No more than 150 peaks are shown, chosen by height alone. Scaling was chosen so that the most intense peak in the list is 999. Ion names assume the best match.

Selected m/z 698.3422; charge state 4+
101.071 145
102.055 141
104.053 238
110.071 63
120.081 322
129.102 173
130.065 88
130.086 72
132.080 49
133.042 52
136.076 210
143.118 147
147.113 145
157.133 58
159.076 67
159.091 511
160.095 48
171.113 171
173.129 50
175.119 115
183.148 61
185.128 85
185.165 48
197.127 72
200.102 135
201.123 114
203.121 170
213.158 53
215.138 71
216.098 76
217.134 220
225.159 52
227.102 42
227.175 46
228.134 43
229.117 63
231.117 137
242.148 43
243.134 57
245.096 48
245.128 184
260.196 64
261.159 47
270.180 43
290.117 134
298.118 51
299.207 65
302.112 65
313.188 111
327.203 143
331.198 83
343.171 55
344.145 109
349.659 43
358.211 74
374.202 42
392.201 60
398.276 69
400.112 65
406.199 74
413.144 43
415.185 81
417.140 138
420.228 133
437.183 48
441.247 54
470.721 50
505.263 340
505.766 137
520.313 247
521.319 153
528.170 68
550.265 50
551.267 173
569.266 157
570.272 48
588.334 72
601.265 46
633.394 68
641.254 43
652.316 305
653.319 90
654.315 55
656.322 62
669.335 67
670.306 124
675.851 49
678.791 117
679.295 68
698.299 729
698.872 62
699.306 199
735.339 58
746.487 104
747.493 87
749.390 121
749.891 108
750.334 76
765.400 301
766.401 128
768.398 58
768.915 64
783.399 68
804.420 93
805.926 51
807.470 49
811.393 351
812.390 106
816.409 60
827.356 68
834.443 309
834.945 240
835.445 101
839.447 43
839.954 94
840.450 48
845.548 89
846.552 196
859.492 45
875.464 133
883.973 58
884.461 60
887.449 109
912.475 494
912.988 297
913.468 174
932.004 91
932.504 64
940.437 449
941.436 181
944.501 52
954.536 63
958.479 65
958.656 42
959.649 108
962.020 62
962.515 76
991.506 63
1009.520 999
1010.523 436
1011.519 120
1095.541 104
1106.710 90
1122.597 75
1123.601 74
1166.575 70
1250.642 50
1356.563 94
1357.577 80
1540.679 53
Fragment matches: y1 147.113 | y2 260.196 | y3 420.228 | y4 551.267 | y5 652.316 | y6 765.400 | y7 912.475 | y8 1009.520 | y8(2+) 505.263 | y9 1122.597 | b3 343.171 | b5 569.266 | b6(2+) 349.659 | b7 811.393 | b7(2+) 406.199 | b8 940.437 | b8(2+) 470.721 | b11 1356.563 | b11(2+) 678.791 | b12(2+) 735.339 | b13 1540.679 | y1-H2O 129.102 | y1-NH3 130.086 | y6-H2O(2+) 374.202 | y8-H2O 991.506 | a7 783.399 | internal LA-CO 157.133 | internal LA 185.128 | internal LT-H2O 197.127 | internal AQ 200.102 | internal DL-CO 201.123 | internal LT 215.138 | internal PF-CO 217.134 | internal EP 227.102 | internal DL 229.117 | internal QL 242.148 | internal EI 243.134 | internal PF 245.128 | internal FL 261.159 | internal WD 302.112 | internal LAQ 313.188 | internal DDL 344.145 | internal LPF 358.211 | internal DDLA 415.185 | internal WDD 417.140 | internal PFLTMC(+57.02) 750.334 | imm(Q) 101.071 | imm(E) 102.055 | imm(M) 104.053 | imm(F) 120.081 | imm(C(cam)) 133.042 | imm(W) 159.091 | imm(W) 13C 160.095 | y8(2+) 13C 505.766 | b5 13C 570.272 | y5 13C 653.319 | b11(2+) 13C 679.295 | y6 13C 766.401 | b7 13C 812.390 | b8 13C 941.436 | y8 13C 1010.523 | y8 13C2 1011.519 | y9 13C 1123.601 | b11 13C 1357.577
Peptide candidates:
* GREPEEIEWDDLAQLPFLTMC(+57.02)IK, secure, 99%
Modifications: carbamidomethylation on C21
Monoisotopic mass: 2789.3404 Da
Source protein: Leukotriene-B4 omega-hydroxylase 3 (Cyp4f14, Q9EP75)
Residues: 364-386
Organism: Mus musculus
Residues whose order the peaks leave open: G1-E3, P4-E5, W9-D11
Probable co-eluting peptide: SAMFLVLLPYLK (2+), giving b2 159.076 | b3 290.117 | b4 437.183 | y4 520.313 | b5 550.265 | y5 633.394 | y7 845.548

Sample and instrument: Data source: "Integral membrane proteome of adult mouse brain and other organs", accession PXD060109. Origin (species): Mus musculus. Sample details: genotype: wild type; material: intestine; extract: integral membrane fraction (carbonate-extracted); time: adult. Proteolysis was carried out with trypsin.